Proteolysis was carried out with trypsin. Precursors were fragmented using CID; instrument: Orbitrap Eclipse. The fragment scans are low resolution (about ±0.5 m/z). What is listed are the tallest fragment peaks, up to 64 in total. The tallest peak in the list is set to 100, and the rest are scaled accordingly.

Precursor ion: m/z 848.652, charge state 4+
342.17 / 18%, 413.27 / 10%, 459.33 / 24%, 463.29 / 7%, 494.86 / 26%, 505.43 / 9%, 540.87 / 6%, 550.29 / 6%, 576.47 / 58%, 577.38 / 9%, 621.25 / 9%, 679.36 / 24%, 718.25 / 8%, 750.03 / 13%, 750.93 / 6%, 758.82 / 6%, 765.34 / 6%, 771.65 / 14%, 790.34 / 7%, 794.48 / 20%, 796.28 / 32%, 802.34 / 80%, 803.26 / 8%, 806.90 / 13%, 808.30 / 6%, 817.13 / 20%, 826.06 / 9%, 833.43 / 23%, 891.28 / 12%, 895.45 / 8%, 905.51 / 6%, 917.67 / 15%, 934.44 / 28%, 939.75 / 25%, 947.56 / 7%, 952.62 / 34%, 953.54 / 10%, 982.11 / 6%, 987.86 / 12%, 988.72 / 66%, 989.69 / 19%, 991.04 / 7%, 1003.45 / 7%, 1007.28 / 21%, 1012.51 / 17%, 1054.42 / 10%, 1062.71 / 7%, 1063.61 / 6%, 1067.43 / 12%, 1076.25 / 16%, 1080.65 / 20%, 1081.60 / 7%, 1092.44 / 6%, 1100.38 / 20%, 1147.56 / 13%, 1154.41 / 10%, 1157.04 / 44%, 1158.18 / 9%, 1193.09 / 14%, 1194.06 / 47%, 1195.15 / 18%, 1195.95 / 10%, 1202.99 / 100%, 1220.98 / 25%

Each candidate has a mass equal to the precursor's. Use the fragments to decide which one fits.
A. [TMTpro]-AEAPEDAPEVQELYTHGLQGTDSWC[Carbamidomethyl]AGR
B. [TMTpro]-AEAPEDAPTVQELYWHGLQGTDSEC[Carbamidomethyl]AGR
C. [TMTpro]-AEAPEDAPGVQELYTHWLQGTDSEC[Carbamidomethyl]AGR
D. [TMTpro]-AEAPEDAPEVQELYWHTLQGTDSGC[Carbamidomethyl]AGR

C
Count the b and y ions that match: 12 for A, 22 for B, 26 for C and 10 for D.

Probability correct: 99%
Fragment ions: y4 (463.29) | y6 +SE (679.36) | y7 +D (794.48) | y8 +T (895.45) | y9 +G (952.62) | y10 +Q (1080.65) | y10 2+ (540.87) | y15 2+ (891.28) | y16 2+ +L (947.56) | y18 2+ +QE (1076.25) | y20 2+ +GV (1154.41) | y21 2+ +P (1202.99) | y22 3+ +A (826.06) | b2 +[TMTpro]-AE (505.43) | b3 +A (576.47) | b6 +PED (917.67) | b7 +A (988.72) | b16 2+ (1007.28) | b17 2+ +W (1100.38) | b18 2+ +L (1157.04) | b19 2+ +Q (1220.98) | y10-H2O (1062.71) | y21 3+ or b5 (802.34) | b3 isotope (577.38) | y9 isotope (953.54) | b7 isotope (989.69) | y10 isotope (1081.60)